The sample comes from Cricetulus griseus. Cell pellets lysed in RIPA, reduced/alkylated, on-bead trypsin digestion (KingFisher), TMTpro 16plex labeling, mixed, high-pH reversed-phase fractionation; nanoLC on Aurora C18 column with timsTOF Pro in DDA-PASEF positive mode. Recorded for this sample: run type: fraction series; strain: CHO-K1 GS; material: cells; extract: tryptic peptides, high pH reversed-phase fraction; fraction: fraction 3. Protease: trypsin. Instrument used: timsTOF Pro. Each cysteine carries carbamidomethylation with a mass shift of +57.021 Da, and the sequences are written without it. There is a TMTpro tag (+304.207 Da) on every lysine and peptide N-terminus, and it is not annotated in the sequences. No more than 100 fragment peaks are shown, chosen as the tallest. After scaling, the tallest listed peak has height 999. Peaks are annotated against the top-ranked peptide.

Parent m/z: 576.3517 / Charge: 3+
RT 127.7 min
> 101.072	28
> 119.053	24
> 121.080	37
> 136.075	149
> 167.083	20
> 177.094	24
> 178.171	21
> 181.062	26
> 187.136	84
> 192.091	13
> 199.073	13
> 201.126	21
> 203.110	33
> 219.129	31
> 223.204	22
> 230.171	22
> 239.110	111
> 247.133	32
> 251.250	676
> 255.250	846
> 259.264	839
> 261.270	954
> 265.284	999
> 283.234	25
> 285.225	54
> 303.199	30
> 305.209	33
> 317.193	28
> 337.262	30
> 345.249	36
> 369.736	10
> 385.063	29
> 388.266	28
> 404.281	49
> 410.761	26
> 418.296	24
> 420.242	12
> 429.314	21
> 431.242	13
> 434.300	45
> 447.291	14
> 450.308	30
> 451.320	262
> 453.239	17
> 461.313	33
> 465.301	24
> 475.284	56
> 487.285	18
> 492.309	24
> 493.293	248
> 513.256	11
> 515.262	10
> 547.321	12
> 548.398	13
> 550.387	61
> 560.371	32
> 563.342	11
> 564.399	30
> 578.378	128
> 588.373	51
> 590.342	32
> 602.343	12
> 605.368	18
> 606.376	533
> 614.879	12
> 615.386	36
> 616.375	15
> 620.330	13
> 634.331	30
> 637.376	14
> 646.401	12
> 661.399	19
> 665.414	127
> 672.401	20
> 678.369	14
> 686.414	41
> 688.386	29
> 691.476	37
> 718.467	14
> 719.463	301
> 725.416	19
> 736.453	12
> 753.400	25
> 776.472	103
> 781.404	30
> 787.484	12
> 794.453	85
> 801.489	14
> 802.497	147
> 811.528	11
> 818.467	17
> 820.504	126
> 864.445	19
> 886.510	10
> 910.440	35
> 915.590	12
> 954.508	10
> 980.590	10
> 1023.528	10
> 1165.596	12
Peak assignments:
451.32 y1
550.39 y2
665.41 y3
794.45 y4
661.40 y9++
493.29 b2
606.38 b3
719.46 b4
820.50 b5
434.30 y1-NH3
475.28 b2-H2O
588.37 b3-H2O
802.50 b5-H2O
915.59 b6-H2O
465.30 a2
578.38 a3
Top hit: TSLLTLEDVK
Conf.: almost certain, 99%
Also possible: -
Modified residues: only the fixed ones
Molecular formula: C65[13C]14H137N13[15N]4O24
Precursor mass error: -2.4 ppm
Explained intensity: 26%
Taxon: Cricetulus griseus
Neutral mass: 1726.033 Da
Order not fixed by the main ion series: none
Likely co-fragmented peptide: DVDFELIKVEGK [z=4] - b3 634.33, y4 736.45, b4 781.40, b5 910.44, b6 1023.53